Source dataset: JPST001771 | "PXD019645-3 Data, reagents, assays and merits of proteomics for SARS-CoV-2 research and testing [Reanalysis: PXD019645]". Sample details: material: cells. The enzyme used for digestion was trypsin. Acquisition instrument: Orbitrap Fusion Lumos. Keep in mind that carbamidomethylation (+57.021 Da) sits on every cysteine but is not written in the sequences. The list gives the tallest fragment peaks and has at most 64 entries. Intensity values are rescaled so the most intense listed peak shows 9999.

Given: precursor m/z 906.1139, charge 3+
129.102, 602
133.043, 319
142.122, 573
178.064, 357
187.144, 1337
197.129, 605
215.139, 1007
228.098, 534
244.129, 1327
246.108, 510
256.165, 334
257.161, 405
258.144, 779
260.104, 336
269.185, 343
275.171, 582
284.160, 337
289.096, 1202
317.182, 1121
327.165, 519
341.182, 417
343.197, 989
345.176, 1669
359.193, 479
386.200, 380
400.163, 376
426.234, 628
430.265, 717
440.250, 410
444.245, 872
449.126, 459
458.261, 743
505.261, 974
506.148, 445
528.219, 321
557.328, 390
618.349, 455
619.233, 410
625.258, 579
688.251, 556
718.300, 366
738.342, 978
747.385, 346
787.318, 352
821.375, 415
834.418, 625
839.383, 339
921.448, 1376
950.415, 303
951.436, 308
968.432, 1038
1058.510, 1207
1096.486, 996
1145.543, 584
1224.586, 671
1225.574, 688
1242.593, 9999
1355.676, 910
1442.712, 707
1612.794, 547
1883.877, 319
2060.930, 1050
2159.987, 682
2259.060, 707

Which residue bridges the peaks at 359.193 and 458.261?
For a gap of 99.068, the match is valine (V), with residue mass 99.068.

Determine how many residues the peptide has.
Number of residues: 25.

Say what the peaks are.
* 275.171 = y(2) +QK
* 505.261 = y(4) +TE
* 618.349 = y(5) +L
* 747.385 = y(6) +E
* 834.418 = y(7) +S
* 921.448 = y(8) +S
* 1058.510 = y(9) +H
* 1145.543 = y(10) +S
* 1242.593 = y(11) +P
* 1355.676 = y(12) +I
* 1442.712 = y(13) +S
* 1612.794 = y(15) +GL
* 2060.930 = y(18) +CQC
* 2159.987 = y(19) +V
* 2259.060 = y(20) +V
* 215.139 = b(2) +IT
* 359.193 = b(4) +SG
* 458.261 = b(5) +V
* 557.328 = b(6) +V
* 129.102 = y(1)-H2O
* 257.161 = y(2)-H2O
* 258.144 = y(2)-NH3
* 386.200 = y(3)-H2O
* 244.129 = y(4)-H2O(2+)
* 1224.586 = y(11)-H2O
* 1225.574 = y(11)-NH3
* 1883.877 = y(17)-NH3
* 197.129 = b(2)-H2O
* 284.160 = b(3)-H2O
* 341.182 = b(4)-H2O
* 440.250 = b(5)-H2O
* 187.144 = a(2)
* 430.265 = a(5)
* 228.098 = internal-TSG-H2O
* 246.108 = internal-TSG
* 256.165 = internal-GVV
* 260.104 = internal-VC
* 289.096 = internal-CQ
* 343.197 = internal-SGVV
* 345.176 = internal-TSGV
* 449.126 = internal-CQC
* 506.148 = internal-CQCG
* 625.258 = internal-PSHSSE
* 133.043 = imm C(cam)

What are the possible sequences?
ITSGVVVCQCGLSIPSHSSELTEQK, confident

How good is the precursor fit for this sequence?
Calculated m/z: 906.1142; error: -0.3 ppm.

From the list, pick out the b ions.
b2, b4, b5 and b6.

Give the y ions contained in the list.
y2, y4, y5, y6, y7, y8, y9, y10, y11, y12, y13, y15, y18, y19 and y20.